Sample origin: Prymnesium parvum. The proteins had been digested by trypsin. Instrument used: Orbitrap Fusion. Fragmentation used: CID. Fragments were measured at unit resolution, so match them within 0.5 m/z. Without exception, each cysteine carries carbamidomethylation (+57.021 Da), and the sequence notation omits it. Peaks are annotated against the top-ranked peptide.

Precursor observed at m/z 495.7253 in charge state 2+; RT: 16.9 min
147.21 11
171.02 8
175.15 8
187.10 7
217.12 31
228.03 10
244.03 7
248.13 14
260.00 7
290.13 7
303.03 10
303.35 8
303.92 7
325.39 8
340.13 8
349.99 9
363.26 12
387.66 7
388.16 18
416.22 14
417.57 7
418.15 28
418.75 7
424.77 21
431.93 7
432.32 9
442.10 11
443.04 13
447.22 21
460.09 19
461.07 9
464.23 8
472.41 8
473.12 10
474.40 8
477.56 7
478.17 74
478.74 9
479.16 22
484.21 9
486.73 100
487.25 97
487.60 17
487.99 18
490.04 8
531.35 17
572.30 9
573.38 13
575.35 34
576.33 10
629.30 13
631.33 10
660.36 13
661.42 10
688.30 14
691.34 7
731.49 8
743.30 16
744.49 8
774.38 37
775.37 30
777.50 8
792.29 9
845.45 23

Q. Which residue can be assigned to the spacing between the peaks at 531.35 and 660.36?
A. With a residue mass of 129.04, glutamate (E) matches the gap of 129.01.

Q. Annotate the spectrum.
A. 175.15 [y1], 217.12 [b2], 387.66 [y6++], 418.15 [y3], 442.10 [b4-H2O], 460.09 [b4], 486.73 [prec-H2O++], 531.35 [y4], 573.38 [b5], 660.36 [y5], 774.38 [y6]

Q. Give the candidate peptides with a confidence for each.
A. TDNELNER, probability 99%

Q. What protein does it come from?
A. Phosphoglycerate mutase (2,3-diphosphoglycerate-dependent) (AB1Y20_008215, A0AB34IVY1), residues 76 to 83.

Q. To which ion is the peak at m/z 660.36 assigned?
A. The peak at m/z 660.36 is y5: the last 5 residues (ELNER), charge 1+.

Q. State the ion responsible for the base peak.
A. The m/z 486.73 peak is prec-H2O++, meaning the whole peptide after loss of water.

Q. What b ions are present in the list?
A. b2, b4 and b5.